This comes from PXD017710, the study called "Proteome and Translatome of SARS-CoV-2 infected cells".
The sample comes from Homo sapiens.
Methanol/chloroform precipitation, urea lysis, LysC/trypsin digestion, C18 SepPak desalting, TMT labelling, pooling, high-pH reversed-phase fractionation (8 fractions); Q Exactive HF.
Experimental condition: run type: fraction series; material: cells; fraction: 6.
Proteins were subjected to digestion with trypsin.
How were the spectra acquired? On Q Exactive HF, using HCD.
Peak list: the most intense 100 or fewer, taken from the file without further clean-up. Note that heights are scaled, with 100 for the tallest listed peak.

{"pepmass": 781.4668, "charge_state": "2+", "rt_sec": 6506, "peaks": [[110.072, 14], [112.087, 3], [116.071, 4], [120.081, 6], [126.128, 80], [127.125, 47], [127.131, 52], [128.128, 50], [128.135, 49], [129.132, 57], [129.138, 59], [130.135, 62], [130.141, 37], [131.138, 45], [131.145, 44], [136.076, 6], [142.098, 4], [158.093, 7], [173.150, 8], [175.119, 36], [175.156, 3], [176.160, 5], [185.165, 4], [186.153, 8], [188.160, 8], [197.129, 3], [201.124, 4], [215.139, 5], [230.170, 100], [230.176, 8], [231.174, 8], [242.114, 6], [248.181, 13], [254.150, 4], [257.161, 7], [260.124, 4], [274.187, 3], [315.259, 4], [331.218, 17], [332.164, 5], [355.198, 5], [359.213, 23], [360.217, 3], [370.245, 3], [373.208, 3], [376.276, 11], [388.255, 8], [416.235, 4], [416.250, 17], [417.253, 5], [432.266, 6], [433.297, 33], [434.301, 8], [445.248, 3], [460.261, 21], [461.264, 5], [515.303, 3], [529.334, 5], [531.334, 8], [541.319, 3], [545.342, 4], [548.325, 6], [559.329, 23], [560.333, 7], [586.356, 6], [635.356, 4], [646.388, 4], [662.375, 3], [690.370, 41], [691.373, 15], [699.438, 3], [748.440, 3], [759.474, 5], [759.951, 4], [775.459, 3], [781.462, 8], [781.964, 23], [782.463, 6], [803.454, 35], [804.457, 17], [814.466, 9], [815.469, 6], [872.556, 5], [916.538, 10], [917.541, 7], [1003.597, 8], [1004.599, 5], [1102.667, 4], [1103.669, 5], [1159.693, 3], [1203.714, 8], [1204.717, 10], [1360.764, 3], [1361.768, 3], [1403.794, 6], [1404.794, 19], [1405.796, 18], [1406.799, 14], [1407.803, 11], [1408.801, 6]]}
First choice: [+229.1629]-ETVMIITGTLVR (almost certain, 99%)
Modifications: a TMT 6/10/11-plex tag on the N-terminus
Formula: C66[13C]4H125N16[15N]O20S
Calculated monoisotopic mass: 1560.9112 Da
Cleavages seen: 9 of 11
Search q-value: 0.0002
Taxon: Homo sapiens
Observed mass: 1560.919 Da
Residues the ladder does not order: G8-L10
Annotated peaks:
230.17	tag ion
126.13	reporter ion
130.14	reporter ion
129.14	reporter ion
129.13	reporter ion
127.13	reporter ion
128.13	reporter ion
128.14	reporter ion
127.13	reporter ion
131.14	reporter ion
131.15	reporter ion
690.37	b4
130.14	reporter ion
175.12	y1
803.45	b5
359.21	b1
559.33	b3
460.26	b2
331.22	a1
804.46	b5 M+1
691.37	b4 M+1
916.54	b6
1204.72	y11 M+1
1003.60	y9
781.46	p^2+
231.17	tag ion M+1
531.33	a3
1203.71	y11
257.16	y2-NH3
917.54	b6 M+1
560.33	b3 M+1
158.09	y1-NH3
432.27	a2
242.11	int. TGT-H2O
872.56	y8
759.47	y7
1004.60	y9 M+1
461.26	b2 M+1
1103.67	y10 M+1
332.16	int. TVM
260.12	int. TGT
1102.67	y10
545.34	y5
646.39	y6
373.21	int. ITGT
360.22	b1 M+1
541.32	b3-H2O
445.25	int. TVMI
662.38	a4
112.09	immonium R-NH3
775.46	a5
370.25	y3-NH3
274.19	y2